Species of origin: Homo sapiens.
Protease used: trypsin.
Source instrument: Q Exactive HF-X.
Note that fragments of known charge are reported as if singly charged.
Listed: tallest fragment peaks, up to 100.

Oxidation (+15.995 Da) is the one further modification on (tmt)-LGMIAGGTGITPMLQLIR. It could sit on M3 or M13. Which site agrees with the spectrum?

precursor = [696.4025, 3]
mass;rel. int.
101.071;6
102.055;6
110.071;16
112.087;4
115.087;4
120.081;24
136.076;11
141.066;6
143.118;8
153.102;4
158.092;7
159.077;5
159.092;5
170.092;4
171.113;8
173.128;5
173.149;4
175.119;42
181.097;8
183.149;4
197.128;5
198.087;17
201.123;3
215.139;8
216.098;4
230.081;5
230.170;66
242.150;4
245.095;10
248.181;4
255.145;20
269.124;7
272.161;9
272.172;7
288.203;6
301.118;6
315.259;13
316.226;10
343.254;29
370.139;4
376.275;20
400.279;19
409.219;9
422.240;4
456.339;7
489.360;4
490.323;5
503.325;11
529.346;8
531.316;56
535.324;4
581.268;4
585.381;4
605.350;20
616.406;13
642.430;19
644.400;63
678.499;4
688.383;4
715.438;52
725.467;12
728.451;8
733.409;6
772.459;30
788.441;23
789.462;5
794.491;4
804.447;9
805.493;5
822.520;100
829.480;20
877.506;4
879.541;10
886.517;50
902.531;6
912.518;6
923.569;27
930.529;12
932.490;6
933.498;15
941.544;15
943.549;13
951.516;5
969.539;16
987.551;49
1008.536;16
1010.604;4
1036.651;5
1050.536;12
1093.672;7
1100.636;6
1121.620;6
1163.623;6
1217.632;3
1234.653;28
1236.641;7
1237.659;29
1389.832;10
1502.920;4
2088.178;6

What is seen for b3 at 531.316, b4 at 644.400 and b5 at 715.438 fits M13 and does not fit M3. The answer is M13, corresponding to (tmt)-LGMIAGGTGITPM(ox)LQLIR.

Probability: 99%
Ions assigned: 175.119 y1, 288.203 y2, 529.346 y4, 642.430 y5, 789.462 y6, 886.517 y7, 343.254 b1, 400.279 b2, 531.316 b3, 644.400 b4, 715.438 b5, 772.459 b6, 829.480 b7, 930.529 b8, 987.551 b9, 1100.636 b10, 158.092 y1-17, 725.467 y6-64, 822.520 y7-64, 923.569 y8-64, 1036.651 y9-64, 1093.672 y10-64, 912.518 b8-18, 969.539 b9-18, 315.259 a1, 503.325 a3, 616.406 a4, 902.531 a8, 198.087 internal GGT-18, 216.098 internal GGT, 242.150 internal IAG, 272.161 internal TGI, 101.071 imm. Q, 112.087 imm. R-17, 230.170 cleaved tag